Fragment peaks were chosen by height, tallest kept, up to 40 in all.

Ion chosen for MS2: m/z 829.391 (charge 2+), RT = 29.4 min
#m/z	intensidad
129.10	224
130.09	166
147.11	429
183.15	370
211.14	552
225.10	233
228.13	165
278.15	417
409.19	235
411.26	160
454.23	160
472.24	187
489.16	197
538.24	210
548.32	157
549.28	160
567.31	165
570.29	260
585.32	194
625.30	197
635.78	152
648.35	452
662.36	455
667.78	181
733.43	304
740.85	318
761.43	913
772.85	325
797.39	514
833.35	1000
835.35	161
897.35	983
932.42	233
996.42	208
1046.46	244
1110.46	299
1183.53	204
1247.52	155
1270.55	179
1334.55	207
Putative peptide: LPLSHNVPM(+15.99)DEMMK, 99%
Modifications: oxidation on M9
Chemical formula: C70H116N18O22S3
Intensity explained: 90%
Neutral mass: 1656.767 Da
Stretches of unproven order: P8-D10
Marked peaks: 129.10 = y(1)-H2O; 130.09 = y(1)-NH3; 147.11 = y(1); 183.15 = a(2); 211.14 = b(2); 225.10 = internal SH; 278.15 = y(2); 409.19 = y(3); 411.26 = b(4); 489.16 = internal PM(+15.99)DE; 538.24 = y(4); 548.32 = b(5); 549.28 = internal PLSHN; 625.30 = b(11) 2+; 635.78 = y(11)-CH4SO 2+; 648.35 = internal PLSHNV; 662.36 = b(6); 667.78 = y(11) 2+; 733.43 = a(7); 740.85 = y(13)-CH4SO 2+; 761.43 = b(7); 772.85 = y(13) 2+; 797.39 = prec-CH4SO 2+; 833.35 = y(7)-CH4SO; 897.35 = y(7); 932.42 = y(8)-CH4SO; 996.42 = y(8); 1046.46 = y(9)-CH4SO; 1110.46 = y(9); 1183.53 = y(10)-CH4SO; 1247.52 = y(10); 1270.55 = y(11)-CH4SO; 1334.55 = y(11)

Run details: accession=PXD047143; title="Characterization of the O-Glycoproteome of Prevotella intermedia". The biological material was derived from Prevotella intermedia ATCC 25611 = DSM 20706. Recorded for this sample: strain: ATCC 25611. The digestion used trypsin. Instrument of acquisition: Orbitrap Fusion Lumos.